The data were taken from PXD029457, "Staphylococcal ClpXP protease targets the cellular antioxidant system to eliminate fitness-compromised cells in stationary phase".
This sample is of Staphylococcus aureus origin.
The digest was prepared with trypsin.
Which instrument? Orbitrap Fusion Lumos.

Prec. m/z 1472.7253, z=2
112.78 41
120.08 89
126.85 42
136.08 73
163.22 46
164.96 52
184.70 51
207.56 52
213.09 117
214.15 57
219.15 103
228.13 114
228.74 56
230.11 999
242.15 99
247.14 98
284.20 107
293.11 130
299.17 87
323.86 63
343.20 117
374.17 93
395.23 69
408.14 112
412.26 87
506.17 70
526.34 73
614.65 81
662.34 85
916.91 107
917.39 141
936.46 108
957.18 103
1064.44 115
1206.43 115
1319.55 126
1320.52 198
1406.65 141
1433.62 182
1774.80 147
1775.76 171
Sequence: YEDMNTGEEHLLNLDGIFVQIGLLPN [tentative]
Peak labels:
120.08: immonium F
136.08: immonium Y
213.09: y2-NH3
230.11: y2
284.20: internal IGL
293.11: b2
299.17: internal QIG
343.20: y3
408.14: b3
412.26: internal QIGL
1206.43: b10